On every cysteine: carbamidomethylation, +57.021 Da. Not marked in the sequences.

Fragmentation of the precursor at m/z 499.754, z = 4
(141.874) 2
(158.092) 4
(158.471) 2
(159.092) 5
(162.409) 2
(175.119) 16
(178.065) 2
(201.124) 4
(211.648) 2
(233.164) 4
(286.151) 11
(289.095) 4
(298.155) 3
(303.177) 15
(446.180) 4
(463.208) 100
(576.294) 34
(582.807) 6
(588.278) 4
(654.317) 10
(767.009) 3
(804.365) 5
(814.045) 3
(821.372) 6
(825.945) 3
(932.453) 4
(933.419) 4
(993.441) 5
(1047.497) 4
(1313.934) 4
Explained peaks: y1 (175.119), y2 (303.177), y3 (463.208), y4 (576.294), b2²⁺ (158.092), b5 (588.278), b7 (804.365), b8 (932.453), b11²⁺ (654.317), y2-NH3 (286.151), y3-NH3 (446.180), b2-NH3 (298.155), int. CQ (289.095), imm(W) (159.092)
Peptide: KWGTDESKFIDILCQR
Confidence: 0.99
PTMs: only the fixed ones
Matched intensity: 79%
Cleavages seen: 9 of 15
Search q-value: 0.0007
Source protein: Annexin (LOC106570892, A0A1S3M7G8)
Protein positions: 190-205
Taxon: Salmo salar

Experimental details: The sample was prepared from Salmo salar. Skin mucus soluble protein (20 µg in PBS, pH 8 with ammonium bicarbonate) digested with trypsin overnight; nanoLC (Ultimate 3000) coupled to Q Exactive LC-MS/MS; MaxQuant label-free (MaxLFQ) quantification against salmon proteome. Recorded for this sample: material: skin mucus; time: 7 weeks of feeding. Digestion of the proteins employed trypsin. Fragmentation was carried out by HCD, with Q Exactive as the instrument.